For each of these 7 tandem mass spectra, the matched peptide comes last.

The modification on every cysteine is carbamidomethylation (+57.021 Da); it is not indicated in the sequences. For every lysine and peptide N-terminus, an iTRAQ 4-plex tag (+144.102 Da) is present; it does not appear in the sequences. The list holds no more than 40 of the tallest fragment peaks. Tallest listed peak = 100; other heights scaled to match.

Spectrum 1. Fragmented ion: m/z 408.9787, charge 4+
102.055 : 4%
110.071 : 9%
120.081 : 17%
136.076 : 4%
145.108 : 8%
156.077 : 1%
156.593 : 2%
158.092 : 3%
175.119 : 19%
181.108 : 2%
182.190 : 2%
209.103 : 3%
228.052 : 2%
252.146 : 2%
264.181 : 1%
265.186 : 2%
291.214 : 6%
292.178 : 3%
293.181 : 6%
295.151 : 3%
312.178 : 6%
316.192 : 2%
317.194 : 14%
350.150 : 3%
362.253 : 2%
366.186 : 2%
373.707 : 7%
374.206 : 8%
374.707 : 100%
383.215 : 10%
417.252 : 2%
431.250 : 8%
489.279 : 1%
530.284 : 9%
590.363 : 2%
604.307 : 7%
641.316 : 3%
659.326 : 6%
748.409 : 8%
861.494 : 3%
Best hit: TKDDIIEFAHR
Assignment confidence: confident, 99%
What each peak is:
102.055 : 4% (Imm-E)
110.071 : 9% (Imm-H)
120.081 : 17% (Imm-F)
136.076 : 4% (?)
145.108 : 8% (cleaved tag)
156.077 : 1% (?)
156.593 : 2% (y2++)
158.092 : 3% (y1-NH3)
175.119 : 19% (y1)
181.108 : 2% (internal AH-CO)
182.190 : 2% (?)
209.103 : 3% (internal AH)
228.052 : 2% (?)
252.146 : 2% (?)
264.181 : 1% (?)
265.186 : 2% (?)
291.214 : 6% (?)
292.178 : 3% (?)
293.181 : 6% (?)
295.151 : 3% (y2-NH3)
312.178 : 6% (y2)
316.192 : 2% (?)
317.194 : 14% (b3++)
350.150 : 3% (?)
362.253 : 2% (?)
366.186 : 2% (y3-NH3)
373.707 : 7% (?)
374.206 : 8% (?)
374.707 : 100% (b4++)
383.215 : 10% (y3)
417.252 : 2% (?)
431.250 : 8% (b5++)
489.279 : 1% (?)
530.284 : 9% (y4)
590.363 : 2% (?)
604.307 : 7% (?)
641.316 : 3% (y5-H2O)
659.326 : 6% (y5)
748.409 : 8% (b4)
861.494 : 3% (b5)

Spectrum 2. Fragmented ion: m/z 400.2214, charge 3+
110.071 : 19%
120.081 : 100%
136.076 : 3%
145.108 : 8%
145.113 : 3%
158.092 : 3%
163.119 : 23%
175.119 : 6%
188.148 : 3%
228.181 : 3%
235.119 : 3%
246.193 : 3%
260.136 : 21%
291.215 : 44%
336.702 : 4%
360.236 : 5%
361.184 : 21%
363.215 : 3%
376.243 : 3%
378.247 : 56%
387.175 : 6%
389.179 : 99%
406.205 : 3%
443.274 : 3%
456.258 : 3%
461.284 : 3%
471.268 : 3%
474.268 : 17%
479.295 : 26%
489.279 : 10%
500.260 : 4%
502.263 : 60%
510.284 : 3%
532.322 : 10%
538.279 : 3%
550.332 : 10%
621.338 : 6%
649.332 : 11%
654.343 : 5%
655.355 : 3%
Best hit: DEIFATSK
Assignment confidence: confident, 99%
What each peak is:
110.071 : 19% (?)
120.081 : 100% (Imm-F)
136.076 : 3% (?)
145.108 : 8% (cleaved tag)
145.113 : 3% (?)
158.092 : 3% (?)
163.119 : 23% (?)
175.119 : 6% (?)
188.148 : 3% (?)
228.181 : 3% (?)
235.119 : 3% (?)
246.193 : 3% (?)
260.136 : 21% (b1)
291.215 : 44% (y1)
336.702 : 4% (?)
360.236 : 5% (y2-H2O)
361.184 : 21% (a2)
363.215 : 3% (?)
376.243 : 3% (?)
378.247 : 56% (y2)
387.175 : 6% (?)
389.179 : 99% (b2)
406.205 : 3% (?)
443.274 : 3% (?)
456.258 : 3% (?)
461.284 : 3% (y3-H2O)
471.268 : 3% (?)
474.268 : 17% (a3)
479.295 : 26% (y3)
489.279 : 10% (?)
500.260 : 4% (?)
502.263 : 60% (b3)
510.284 : 3% (?)
532.322 : 10% (y4-H2O)
538.279 : 3% (?)
550.332 : 10% (y4)
621.338 : 6% (a4)
649.332 : 11% (b4)
654.343 : 5% (?)
655.355 : 3% (?)

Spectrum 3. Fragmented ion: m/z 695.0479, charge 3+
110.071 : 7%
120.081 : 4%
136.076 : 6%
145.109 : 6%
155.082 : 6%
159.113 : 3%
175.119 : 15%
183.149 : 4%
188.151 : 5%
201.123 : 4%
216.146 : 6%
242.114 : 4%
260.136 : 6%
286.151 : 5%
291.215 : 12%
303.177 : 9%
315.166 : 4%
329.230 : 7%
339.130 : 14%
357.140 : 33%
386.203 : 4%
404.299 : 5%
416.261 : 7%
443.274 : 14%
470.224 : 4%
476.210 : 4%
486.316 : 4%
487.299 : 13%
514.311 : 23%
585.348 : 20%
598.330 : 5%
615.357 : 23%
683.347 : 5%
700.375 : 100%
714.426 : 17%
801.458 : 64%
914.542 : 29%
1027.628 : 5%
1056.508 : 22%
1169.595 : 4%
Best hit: ALNAADPGSDLLSVQALQR
Assignment confidence: confident, 99%
What each peak is:
110.071 : 7% (?)
120.081 : 4% (?)
136.076 : 6% (?)
145.109 : 6% (cleaved tag)
155.082 : 6% (internal PG)
159.113 : 3% (?)
175.119 : 15% (y1)
183.149 : 4% (?)
188.151 : 5% (a1)
201.123 : 4% (internal LS)
216.146 : 6% (b1)
242.114 : 4% (internal PGS)
260.136 : 6% (?)
286.151 : 5% (y2-NH3)
291.215 : 12% (?)
303.177 : 9% (y2)
315.166 : 4% (internal SVQ)
329.230 : 7% (b2)
339.130 : 14% (?)
357.140 : 33% (internal DPGS)
386.203 : 4% (internal SVQA)
404.299 : 5% (?)
416.261 : 7% (y3)
443.274 : 14% (b3)
470.224 : 4% (internal PGSDL)
476.210 : 4% (?)
486.316 : 4% (a4)
487.299 : 13% (y4)
514.311 : 23% (b4)
585.348 : 20% (b5)
598.330 : 5% (y5-NH3)
615.357 : 23% (y5)
683.347 : 5% (b6-NH3)
700.375 : 100% (b6)
714.426 : 17% (y6)
801.458 : 64% (y7)
914.542 : 29% (y8)
1027.628 : 5% (y9)
1056.508 : 22% (b10)
1169.595 : 4% (b11)

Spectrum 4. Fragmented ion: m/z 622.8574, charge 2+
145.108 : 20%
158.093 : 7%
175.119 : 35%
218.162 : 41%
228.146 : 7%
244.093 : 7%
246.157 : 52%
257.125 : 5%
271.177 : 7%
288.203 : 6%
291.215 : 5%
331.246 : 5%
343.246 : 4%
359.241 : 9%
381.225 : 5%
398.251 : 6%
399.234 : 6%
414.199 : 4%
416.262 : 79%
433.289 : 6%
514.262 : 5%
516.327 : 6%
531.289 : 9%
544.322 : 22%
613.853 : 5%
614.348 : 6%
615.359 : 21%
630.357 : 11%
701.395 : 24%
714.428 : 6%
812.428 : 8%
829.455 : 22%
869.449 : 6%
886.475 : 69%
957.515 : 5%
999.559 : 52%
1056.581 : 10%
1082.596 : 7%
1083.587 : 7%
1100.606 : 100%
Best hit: TIGQAVDQIR
Assignment confidence: confident, 99%
What each peak is:
145.108 : 20% (cleaved tag)
158.093 : 7% (y1-NH3)
175.119 : 35% (y1)
218.162 : 41% (a1)
228.146 : 7% (?)
244.093 : 7% (internal DQ)
246.157 : 52% (b1)
257.125 : 5% (internal GQA)
271.177 : 7% (y2-NH3)
288.203 : 6% (y2)
291.215 : 5% (?)
331.246 : 5% (a2)
343.246 : 4% (?)
359.241 : 9% (b2)
381.225 : 5% (?)
398.251 : 6% (b3-H2O)
399.234 : 6% (y3-NH3)
414.199 : 4% (internal QAVD)
416.262 : 79% (b3)
433.289 : 6% (?)
514.262 : 5% (y4-NH3)
516.327 : 6% (a4)
531.289 : 9% (y4)
544.322 : 22% (b4)
613.853 : 5% (parent-H2O++)
614.348 : 6% (parent-NH3++)
615.359 : 21% (b5)
630.357 : 11% (y5)
701.395 : 24% (y6)
714.428 : 6% (b6)
812.428 : 8% (b7-NH3)
829.455 : 22% (b7)
869.449 : 6% (y8-NH3)
886.475 : 69% (y8)
957.515 : 5% (b8)
999.559 : 52% (y9)
1056.581 : 10% (?)
1082.596 : 7% (?)
1083.587 : 7% (?)
1100.606 : 100% (?)

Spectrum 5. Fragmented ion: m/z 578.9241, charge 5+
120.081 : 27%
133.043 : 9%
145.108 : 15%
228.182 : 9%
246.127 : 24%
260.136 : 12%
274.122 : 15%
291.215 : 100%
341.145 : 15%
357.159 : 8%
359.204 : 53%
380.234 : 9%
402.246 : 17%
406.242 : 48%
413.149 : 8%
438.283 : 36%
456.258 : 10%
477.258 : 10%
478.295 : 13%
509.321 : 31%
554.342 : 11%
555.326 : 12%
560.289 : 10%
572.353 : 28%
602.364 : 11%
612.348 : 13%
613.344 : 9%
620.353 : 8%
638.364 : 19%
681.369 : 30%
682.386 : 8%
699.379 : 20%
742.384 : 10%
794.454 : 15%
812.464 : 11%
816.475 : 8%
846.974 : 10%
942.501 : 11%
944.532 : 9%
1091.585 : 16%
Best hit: DVPVGSIICITVEKPQDIEAFK
Assignment confidence: confident, 99%
What each peak is:
120.081 : 27% (Imm-F)
133.043 : 9% (Imm-C(cam))
145.108 : 15% (cleaved tag)
228.182 : 9% (?)
246.127 : 24% (internal IC-CO)
260.136 : 12% (b1)
274.122 : 15% (internal IC)
291.215 : 100% (y1)
341.145 : 15% (internal PQD)
357.159 : 8% (?)
359.204 : 53% (b2)
380.234 : 9% (?)
402.246 : 17% (internal EK)
406.242 : 48% (?)
413.149 : 8% (?)
438.283 : 36% (y2)
456.258 : 10% (b3)
477.258 : 10% (?)
478.295 : 13% (?)
509.321 : 31% (y3)
554.342 : 11% (?)
555.326 : 12% (b4)
560.289 : 10% (?)
572.353 : 28% (?)
602.364 : 11% (internal TVEK)
612.348 : 13% (b5)
613.344 : 9% (internal KPQD)
620.353 : 8% (y4-H2O)
638.364 : 19% (y4)
681.369 : 30% (b6-H2O)
682.386 : 8% (?)
699.379 : 20% (b6)
742.384 : 10% (?)
794.454 : 15% (b7-H2O)
812.464 : 11% (b7)
816.475 : 8% (?)
846.974 : 10% (y12++)
942.501 : 11% (?)
944.532 : 9% (?)
1091.585 : 16% (y8)

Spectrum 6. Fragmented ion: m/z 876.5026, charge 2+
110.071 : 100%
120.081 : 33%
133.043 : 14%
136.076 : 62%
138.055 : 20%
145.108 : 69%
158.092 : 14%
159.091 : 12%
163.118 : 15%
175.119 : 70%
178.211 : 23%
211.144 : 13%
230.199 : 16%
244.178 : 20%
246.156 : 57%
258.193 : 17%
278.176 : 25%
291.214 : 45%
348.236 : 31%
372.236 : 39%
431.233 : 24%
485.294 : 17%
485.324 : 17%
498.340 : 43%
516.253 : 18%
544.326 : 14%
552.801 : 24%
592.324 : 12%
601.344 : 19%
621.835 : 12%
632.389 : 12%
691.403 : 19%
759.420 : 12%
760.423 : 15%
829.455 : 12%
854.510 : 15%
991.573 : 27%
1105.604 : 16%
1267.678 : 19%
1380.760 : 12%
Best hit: VQIFEHGGLEPLIR
Assignment confidence: confident, 99%
What each peak is:
110.071 : 100% (Imm-H)
120.081 : 33% (Imm-F)
133.043 : 14% (?)
136.076 : 62% (?)
138.055 : 20% (?)
145.108 : 69% (cleaved tag)
158.092 : 14% (y1-NH3)
159.091 : 12% (?)
163.118 : 15% (?)
175.119 : 70% (y1)
178.211 : 23% (?)
211.144 : 13% (internal PL)
230.199 : 16% (?)
244.178 : 20% (b1)
246.156 : 57% (?)
258.193 : 17% (?)
278.176 : 25% (?)
291.214 : 45% (?)
348.236 : 31% (?)
372.236 : 39% (b2)
431.233 : 24% (?)
485.294 : 17% (?)
485.324 : 17% (b3)
498.340 : 43% (y4)
516.253 : 18% (?)
544.326 : 14% (?)
552.801 : 24% (?)
592.324 : 12% (?)
601.344 : 19% (?)
621.835 : 12% (?)
632.389 : 12% (b4)
691.403 : 19% (?)
759.420 : 12% (?)
760.423 : 15% (?)
829.455 : 12% (?)
854.510 : 15% (y8)
991.573 : 27% (y9)
1105.604 : 16% (?)
1267.678 : 19% (y11)
1380.760 : 12% (y12)

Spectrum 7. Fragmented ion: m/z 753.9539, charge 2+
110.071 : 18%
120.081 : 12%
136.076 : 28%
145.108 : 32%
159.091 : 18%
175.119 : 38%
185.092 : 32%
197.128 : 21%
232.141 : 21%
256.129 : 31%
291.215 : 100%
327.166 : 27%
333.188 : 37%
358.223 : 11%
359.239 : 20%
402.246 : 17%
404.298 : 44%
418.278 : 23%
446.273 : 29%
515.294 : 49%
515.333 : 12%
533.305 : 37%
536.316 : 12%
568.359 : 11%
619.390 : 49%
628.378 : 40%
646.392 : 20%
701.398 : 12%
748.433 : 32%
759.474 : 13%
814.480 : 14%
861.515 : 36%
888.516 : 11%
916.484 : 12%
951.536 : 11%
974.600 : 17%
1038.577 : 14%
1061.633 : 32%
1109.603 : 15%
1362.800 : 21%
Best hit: STLSLLESQIK
Assignment confidence: confident, 99%
What each peak is:
110.071 : 18% (?)
120.081 : 12% (?)
136.076 : 28% (?)
145.108 : 32% (cleaved tag)
159.091 : 18% (?)
175.119 : 38% (?)
185.092 : 32% (?)
197.128 : 21% (?)
232.141 : 21% (b1)
256.129 : 31% (?)
291.215 : 100% (y1)
327.166 : 27% (?)
333.188 : 37% (b2)
358.223 : 11% (?)
359.239 : 20% (?)
402.246 : 17% (?)
404.298 : 44% (y2)
418.278 : 23% (a3)
446.273 : 29% (b3)
515.294 : 49% (b4-H2O)
515.333 : 12% (y3-NH3)
533.305 : 37% (b4)
536.316 : 12% (?)
568.359 : 11% (?)
619.390 : 49% (y4)
628.378 : 40% (b5-H2O)
646.392 : 20% (b5)
701.398 : 12% (?)
748.433 : 32% (y5)
759.474 : 13% (b6)
814.480 : 14% (?)
861.515 : 36% (y6)
888.516 : 11% (b7)
916.484 : 12% (?)
951.536 : 11% (?)
974.600 : 17% (y7)
1038.577 : 14% (?)
1061.633 : 32% (y8)
1109.603 : 15% (?)
1362.800 : 21% (?)

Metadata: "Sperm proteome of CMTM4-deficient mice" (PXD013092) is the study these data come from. The sample was prepared from Mus musculus. The sample: material: sperm; itraq mix: Cmtm4 knockout and wild type. Proteins were cut into peptides with trypsin. Spectra were acquired on Q Exactive.